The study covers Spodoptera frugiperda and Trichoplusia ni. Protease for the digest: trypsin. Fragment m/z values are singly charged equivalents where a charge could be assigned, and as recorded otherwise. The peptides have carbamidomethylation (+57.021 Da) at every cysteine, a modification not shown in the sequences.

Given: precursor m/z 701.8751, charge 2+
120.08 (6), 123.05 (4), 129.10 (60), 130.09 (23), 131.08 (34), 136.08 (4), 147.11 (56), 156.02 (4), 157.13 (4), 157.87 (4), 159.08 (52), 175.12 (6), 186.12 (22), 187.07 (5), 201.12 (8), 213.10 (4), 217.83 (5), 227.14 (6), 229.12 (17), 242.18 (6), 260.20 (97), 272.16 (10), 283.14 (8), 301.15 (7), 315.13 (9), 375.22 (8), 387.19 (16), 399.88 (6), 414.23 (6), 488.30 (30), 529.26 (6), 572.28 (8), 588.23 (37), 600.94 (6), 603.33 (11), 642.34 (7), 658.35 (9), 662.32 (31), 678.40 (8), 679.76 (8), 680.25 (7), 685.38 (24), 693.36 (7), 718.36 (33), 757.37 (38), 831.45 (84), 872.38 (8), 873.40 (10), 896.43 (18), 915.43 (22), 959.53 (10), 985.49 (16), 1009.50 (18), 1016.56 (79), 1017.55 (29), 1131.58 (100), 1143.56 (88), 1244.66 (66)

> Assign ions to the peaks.
147.11: y_1+ | 260.20: y_2+ | 375.22: y_3+ | 488.30: y_4+ | 603.33: y_5+ | 718.36: y_6+ | 831.45: y_7+ | 959.53: y_8+ | 1016.56: y_9+ | 1131.58: y_10+ | 1244.66: y_11+ | 658.35: y_12++ | 159.08: b_2+ | 272.16: b_3+ | 387.19: b_4+ | 685.38: b_7+ | 915.43: b_9+ | 1143.56: b_11+ | 572.28: b_11++ | 129.10: y_1-H2O+ | 130.09: y_1-NH3+ | 242.18: y_2-H2O+ | 131.08: a_2+ | 693.36: precursor-NH3++ | 186.12: int(GK) | 201.12: int(LD-CO) | 229.12: int(LD) | 301.15: int(DGK) | 414.23: int(LDGK)

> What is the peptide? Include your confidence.
SALDGKIDDLDLK
Confidence: 0.99
Competing matches: n/a

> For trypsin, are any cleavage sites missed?
Cleavage was missed after K6, for a total of 1.

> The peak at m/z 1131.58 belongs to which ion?
At m/z 1131.58 the ion is y_10+, which denotes the last 10 residues (DGKIDDLDLK), charge 1+.